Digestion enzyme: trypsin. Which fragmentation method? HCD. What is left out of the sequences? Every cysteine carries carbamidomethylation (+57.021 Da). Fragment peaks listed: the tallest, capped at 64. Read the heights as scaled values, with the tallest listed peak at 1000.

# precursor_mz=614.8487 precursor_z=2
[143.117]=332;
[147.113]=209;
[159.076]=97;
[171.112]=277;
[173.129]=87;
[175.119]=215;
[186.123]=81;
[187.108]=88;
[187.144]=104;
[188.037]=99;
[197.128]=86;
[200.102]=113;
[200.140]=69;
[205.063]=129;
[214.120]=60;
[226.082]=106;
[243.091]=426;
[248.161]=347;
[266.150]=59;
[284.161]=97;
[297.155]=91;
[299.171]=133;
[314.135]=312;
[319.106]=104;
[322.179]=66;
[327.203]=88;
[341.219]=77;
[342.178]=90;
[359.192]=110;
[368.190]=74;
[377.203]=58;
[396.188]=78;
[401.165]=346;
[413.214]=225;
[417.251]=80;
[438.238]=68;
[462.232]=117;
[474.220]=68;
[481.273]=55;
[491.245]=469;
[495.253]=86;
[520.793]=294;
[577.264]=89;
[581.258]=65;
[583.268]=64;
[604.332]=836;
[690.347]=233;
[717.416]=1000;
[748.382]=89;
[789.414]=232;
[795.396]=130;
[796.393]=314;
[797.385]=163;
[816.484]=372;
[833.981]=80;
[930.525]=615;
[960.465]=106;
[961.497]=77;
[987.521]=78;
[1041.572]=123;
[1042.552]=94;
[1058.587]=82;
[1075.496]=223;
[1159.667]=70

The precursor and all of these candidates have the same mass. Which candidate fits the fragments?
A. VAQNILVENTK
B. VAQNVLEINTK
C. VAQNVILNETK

C.

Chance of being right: 0.99
Ions assigned:
143.12 a2
147.11 y1
171.11 b2
186.12 int. NV-CO
200.10 int. AQ
214.12 int. NV
248.16 y2
299.17 b3
327.20 int. NVI
341.22 int. ILN
342.18 int. QNV
359.19 y3-H2O
377.20 y3
396.19 b4-NH3
413.21 b4
474.22 y4-NH3
491.25 y4
495.25 b5-NH3
520.79 y9-H2O^2
604.33 y5
717.42 y6
816.48 y7
930.53 y8
1058.59 y9